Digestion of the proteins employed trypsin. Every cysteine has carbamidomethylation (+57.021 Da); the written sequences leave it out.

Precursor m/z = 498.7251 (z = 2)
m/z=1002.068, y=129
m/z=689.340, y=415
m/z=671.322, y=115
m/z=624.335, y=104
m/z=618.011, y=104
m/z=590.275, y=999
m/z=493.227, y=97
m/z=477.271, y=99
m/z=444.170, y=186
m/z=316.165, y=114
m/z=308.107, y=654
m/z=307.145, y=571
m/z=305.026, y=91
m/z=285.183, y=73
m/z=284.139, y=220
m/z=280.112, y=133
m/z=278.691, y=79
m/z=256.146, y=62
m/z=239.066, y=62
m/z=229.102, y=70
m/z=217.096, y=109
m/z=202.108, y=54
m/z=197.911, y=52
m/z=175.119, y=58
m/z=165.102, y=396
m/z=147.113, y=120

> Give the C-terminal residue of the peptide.
K, lysine.

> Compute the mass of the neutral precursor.
995.436 Da, where the mass equals 2 times (m/z − 1.00728).

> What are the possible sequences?
FCVPWCK (99%)

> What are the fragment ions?
147.113 [y_1], 307.145 [y_2], 493.227 [y_3], 590.275 [y_4], 689.340 [y_5], 308.107 [b_2], 280.112 [a_2], 256.146 [internal PW-CO], 284.139 [internal PW], 444.170 [internal PWC]

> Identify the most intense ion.
m/z 590.275 corresponds to y_4, i.e. the last 4 residues (PWCK), charge 1+.